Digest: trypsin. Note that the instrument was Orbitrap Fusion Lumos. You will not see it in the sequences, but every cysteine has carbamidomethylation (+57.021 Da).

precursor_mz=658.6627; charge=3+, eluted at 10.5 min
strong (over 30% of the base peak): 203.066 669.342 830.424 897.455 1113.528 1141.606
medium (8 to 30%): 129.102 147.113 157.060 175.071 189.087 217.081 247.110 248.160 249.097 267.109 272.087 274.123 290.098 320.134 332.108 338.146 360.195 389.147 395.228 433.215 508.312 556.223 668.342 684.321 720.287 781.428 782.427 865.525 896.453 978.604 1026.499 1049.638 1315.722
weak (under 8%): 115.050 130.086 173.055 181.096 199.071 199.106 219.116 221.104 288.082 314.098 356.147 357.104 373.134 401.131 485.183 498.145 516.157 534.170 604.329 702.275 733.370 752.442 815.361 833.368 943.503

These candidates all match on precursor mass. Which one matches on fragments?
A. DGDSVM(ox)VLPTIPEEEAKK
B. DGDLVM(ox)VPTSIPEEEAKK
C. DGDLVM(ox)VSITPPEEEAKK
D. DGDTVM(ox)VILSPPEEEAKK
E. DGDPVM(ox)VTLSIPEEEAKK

A, which is DGDSVM(ox)VLPTIPEEEAKK.

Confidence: 99%
Annotated peaks: 830.424 is y7+; 1141.606 is y10+; 147.113 is y1+; 360.195 is internal-M(ox)VL; 129.102 is y1-H2O+; 556.223 is internal-PEEEA; 684.321 is internal-PEEEAK; 720.287 is b7+; 357.104 is b4-H2O+; 288.082 is b3+; 604.329 is y5+; 485.183 is internal-PEEE; 943.503 is y8+; 173.055 is b2+; 130.086 is y1-NH3+; 356.147 is internal-PEE; 833.368 is b8+; 733.370 is y6+; 815.361 is b8-H2O+; 702.275 is b7-H2O+